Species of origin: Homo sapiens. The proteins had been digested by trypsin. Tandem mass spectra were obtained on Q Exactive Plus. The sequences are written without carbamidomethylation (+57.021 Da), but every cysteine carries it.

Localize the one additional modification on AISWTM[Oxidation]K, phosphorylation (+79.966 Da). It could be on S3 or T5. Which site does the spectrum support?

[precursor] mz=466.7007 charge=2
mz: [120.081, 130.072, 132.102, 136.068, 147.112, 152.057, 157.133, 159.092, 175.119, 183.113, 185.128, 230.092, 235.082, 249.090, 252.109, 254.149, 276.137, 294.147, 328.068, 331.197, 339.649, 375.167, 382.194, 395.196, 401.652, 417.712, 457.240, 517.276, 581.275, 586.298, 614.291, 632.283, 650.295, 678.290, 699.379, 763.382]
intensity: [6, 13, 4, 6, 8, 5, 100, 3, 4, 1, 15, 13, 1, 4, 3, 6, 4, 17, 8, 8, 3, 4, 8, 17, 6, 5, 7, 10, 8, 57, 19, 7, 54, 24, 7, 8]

Agreement with y3 at 395.196 and y4 at 581.275 is found for S3 but not for T5. site: S3 | peptide: AIS[Phospho]WTM[Oxidation]K.

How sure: 0.99
Matched peaks: 157.13 a2; 650.30 y5-H3PO4; 395.20 y3; 294.15 y2; 185.13 b2; 517.28 y4-CH4SO; 331.20 y3-CH4SO; 763.38 y6-H3PO4; 581.28 y4; 382.19 y6-H3PO4^2; 147.11 y1; 254.15 b3-H3PO4; 417.71 prec-H3PO4^2; 276.14 y2-H2O; 249.09 int. TM[Oxidation]; 159.09 imm. W